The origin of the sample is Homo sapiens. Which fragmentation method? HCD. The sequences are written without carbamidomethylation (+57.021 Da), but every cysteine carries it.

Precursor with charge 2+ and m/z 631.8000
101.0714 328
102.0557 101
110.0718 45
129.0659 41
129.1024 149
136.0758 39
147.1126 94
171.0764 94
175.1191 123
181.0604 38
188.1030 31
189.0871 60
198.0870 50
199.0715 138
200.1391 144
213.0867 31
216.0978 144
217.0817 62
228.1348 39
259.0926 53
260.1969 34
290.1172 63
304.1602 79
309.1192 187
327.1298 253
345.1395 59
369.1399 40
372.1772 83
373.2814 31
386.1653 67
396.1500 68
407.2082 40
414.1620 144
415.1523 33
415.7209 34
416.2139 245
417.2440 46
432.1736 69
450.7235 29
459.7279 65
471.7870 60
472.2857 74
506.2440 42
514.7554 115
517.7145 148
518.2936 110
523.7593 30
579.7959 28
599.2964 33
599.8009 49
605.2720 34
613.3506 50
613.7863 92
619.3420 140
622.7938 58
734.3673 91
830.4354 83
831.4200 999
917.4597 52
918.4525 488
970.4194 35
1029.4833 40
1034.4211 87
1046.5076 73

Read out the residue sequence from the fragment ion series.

Precursor m/z = 631.8000, charge = 2+, neutral mass = 1261.585 Da.

Series: y; read from: C-terminus; start: water plus a proton (19.018):
y1 175.1191: +156.1013 = R
y2 304.1602: +129.0411 = perhaps E
y3 417.2440: +113.0838 = L/I
y4 518.2936: +101.0496 = T
y5 619.3420: +101.0484 = T
y6 734.3673: +115.0253 = D
y7 831.4200: +97.0527 = P
y8 918.4525: +87.0325 = S
y9 1046.5076: +128.0551 = Q
Step from the final y ion to the whole peptide (MH+): 216.09 = a gap that fits D + T, or E + S (order open)

b ions read from the N-terminal end; the starting point is a proton (1.007):
b2 217.0817: +216.0744 = a gap that fits D + T, or E + S (order open)
b3 345.1395: +128.0578 = Q
b4 432.1736: +87.0341 = S

What the steps support is (216.0744 Da)QSPDTTL(129.0411 Da)R; they leave the rest open. Read L as L or I.

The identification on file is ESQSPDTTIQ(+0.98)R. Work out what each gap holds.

ES accounts for the 216.0744 gap (calc. 216.075).
Q(+0.98) accounts for the 129.0411 gap (calc. 129.043).
The whole peptide comes to 1261.579 Da, against 1261.585 measured.

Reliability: confident, 99%
Annotation:
y1 175.1191
y2 304.1602
y3 417.2440
y4 518.2936
y5 619.3420
y6 734.3673
y7 831.4200
y7(2+) 416.2139
y8 918.4525
y8(2+) 459.7279
y9 1046.5076
y9(2+) 523.7593
b2 217.0817
b3 345.1395
b4 432.1736
y7-H2O(2+) 407.2082
y8-H2O(2+) 450.7235
y9-NH3 1029.4833
y9-H2O(2+) 514.7554
b2-H2O 199.0715
b3-H2O 327.1298
b4-H2O 414.1620
a1 102.0557
a2 189.0871
prec-H2O(2+) 622.7938
int(SQ-CO) 188.1030
int(SQ-H2O) 198.0870
int(PD) 213.0867
int(SQ) 216.0978
Imm-Q 101.0714